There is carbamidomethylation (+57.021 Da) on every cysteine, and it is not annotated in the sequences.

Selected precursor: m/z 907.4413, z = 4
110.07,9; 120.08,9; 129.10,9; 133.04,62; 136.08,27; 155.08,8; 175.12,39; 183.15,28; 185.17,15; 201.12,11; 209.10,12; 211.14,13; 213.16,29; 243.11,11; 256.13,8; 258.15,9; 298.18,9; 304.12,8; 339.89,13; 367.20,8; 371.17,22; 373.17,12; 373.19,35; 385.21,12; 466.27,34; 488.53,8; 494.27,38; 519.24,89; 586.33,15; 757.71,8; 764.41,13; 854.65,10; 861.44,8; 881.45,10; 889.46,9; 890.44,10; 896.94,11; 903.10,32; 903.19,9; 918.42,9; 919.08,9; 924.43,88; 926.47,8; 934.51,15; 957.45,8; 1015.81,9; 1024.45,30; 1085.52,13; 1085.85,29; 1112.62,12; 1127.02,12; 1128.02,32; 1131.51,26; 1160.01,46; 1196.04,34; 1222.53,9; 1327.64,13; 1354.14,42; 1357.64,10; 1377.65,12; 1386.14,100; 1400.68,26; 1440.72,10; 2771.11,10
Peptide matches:
* VICPISSVPGNLAGPTQLRGSHTM(+15.99)LCTEDPCSR - 90%
Molecular formula: C149H248N46O51S4; Calculated monoisotopic mass: 3625.7109 Da; Bonds covered: 8 of 32; From protein: Desmoglein-3 (DSG3, P32926); Organism: Homo sapiens
Fragment matches: y1 +R at 175.12, y4 +PCS at 519.24, y19++ at 1131.51, y20++ +G at 1160.01, y25++ at 1386.14, y25+++ at 924.43, y26+++ +V at 957.45, y30+++ at 1085.52, b2 +VI at 213.16, b3 +C at 373.19, y20-CH4SO++ at 1128.02, y25-CH4SO++ at 1354.14, y25-NH3++ at 1377.65, a2 at 185.17, parent-NH3++++ at 903.19, int. GPT at 256.13, int. PIS at 298.18, int. ICP at 371.17, int. PISS at 385.21, immonium H at 110.07, immonium C(cam) at 133.04

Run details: The specimen is from Homo sapiens. Recorded for this sample: material: stimulated saliva; extract: LysC and trypsin digest; method: nano-LC C18 reversed phase, Q Exactive HF, top12 DDA HCD. The digest was prepared with trypsin. The experiment used HCD for fragmentation.